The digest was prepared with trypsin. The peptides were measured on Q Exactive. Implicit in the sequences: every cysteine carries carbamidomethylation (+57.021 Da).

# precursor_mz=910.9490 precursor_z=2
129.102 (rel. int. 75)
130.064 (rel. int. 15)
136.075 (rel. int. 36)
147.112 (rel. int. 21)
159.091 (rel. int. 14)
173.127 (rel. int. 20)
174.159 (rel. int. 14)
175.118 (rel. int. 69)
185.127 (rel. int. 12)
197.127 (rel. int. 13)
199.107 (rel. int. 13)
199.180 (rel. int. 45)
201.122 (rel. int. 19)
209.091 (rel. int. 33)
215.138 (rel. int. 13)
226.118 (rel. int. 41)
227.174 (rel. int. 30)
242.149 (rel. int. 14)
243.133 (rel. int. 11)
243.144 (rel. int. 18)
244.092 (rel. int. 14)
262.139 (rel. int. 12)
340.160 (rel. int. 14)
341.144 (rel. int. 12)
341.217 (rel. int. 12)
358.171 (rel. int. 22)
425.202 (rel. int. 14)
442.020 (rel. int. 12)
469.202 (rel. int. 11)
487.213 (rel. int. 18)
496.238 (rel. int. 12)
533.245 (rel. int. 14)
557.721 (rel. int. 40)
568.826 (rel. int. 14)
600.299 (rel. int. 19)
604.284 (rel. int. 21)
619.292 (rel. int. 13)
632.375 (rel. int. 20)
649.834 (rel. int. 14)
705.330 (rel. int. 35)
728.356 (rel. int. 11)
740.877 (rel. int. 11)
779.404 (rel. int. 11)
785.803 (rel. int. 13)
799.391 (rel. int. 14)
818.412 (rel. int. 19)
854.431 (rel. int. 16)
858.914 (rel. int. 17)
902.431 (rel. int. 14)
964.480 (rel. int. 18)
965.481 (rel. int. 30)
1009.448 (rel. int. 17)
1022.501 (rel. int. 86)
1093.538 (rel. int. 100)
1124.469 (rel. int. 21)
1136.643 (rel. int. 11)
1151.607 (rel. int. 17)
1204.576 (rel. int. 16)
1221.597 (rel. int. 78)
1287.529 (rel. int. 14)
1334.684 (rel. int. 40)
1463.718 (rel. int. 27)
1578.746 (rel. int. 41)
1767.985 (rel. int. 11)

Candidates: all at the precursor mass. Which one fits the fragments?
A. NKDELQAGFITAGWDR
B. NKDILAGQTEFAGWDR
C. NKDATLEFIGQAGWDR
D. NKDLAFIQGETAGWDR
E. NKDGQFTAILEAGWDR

The answer is A. Matched fragment ions of the b and y series: 18 for A, 8 for B, 8 for C, 8 for D and 7 for E.

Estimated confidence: secure
Peak annotations: 159.091 -> imm W | 175.118 -> y1 | 197.127 -> internal IT-H2O | 215.138 -> internal IT | 226.118 -> b2-NH3 | 242.149 -> internal LQ | 243.133 -> internal EL | 243.144 -> b2 | 340.160 -> b3-H2O | 341.144 -> b3-NH3 | 358.171 -> b3 | 469.202 -> b4-H2O | 487.213 -> b4 | 533.245 -> y4 | 600.299 -> b5 | 604.284 -> y5 | 705.330 -> y6 | 728.356 -> b6 | 799.391 -> b7 | 818.412 -> y7 | 902.431 -> prec-NH3^2+ | 965.481 -> y8 | 1022.501 -> y9 | 1093.538 -> y10 | 1204.576 -> y11-NH3 | 1221.597 -> y11 | 1334.684 -> y12 | 1463.718 -> y13 | 1578.746 -> y14